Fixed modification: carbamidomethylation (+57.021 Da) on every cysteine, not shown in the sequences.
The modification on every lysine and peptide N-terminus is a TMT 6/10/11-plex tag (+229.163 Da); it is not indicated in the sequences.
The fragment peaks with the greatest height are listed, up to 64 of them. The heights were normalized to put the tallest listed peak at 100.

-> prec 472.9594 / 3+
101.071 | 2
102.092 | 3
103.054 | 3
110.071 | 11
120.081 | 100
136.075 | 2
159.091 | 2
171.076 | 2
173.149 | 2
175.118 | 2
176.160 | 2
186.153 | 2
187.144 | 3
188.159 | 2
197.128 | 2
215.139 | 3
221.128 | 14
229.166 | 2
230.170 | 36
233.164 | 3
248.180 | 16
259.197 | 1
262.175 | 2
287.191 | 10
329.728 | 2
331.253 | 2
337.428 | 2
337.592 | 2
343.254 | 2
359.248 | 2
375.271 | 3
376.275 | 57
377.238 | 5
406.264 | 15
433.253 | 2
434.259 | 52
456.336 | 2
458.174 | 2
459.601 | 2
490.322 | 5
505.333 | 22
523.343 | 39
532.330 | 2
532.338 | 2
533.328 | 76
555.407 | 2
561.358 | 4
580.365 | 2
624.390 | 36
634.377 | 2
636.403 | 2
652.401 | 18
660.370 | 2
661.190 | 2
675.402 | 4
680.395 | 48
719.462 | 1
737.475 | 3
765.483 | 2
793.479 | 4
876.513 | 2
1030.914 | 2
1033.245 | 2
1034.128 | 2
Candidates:
#1 GFVFITFK | almost certain
PTMs: only the fixed ones | Molecular formula: C66[13C]8H111N11[15N]2O14 | Mass error: -1.3 ppm | Bond coverage: 7 of 7 | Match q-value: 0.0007 | From protein: Heterogeneous nuclear ribonucleoprotein A/B (Hnrnpab, Q99020) | Measured neutral mass: 1415.856 Da | Stretches of unproven order: none
Annotated peaks: y1 (376.275); y2 (523.343); y2++ (262.175); y3 (624.390); y4 (737.475); b1 (287.191); b2 (434.259); b3 (533.328); b4 (680.395); b5 (793.479); y1-NH3 (359.248); y4-H2O (719.462); b6-H2O (876.513); a1 (259.197); a2 (406.264); a3 (505.333); a4 (652.401); a5 (765.483); int(IT-CO) (187.144); int(IT-H2O) (197.128); int(IT) (215.139); immonium F (120.081); intact tag (230.170)

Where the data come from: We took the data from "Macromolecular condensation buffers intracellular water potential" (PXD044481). Taxonomy: Mus musculus. Recorded for this sample: material: primary lung fibroblasts; tmt channels: control, hypoosmotic, hyperosmotic, low temperature, high temperature (duplicates) mixed in one run. Protease used: trypsin. Instrument: Q Exactive, HCD.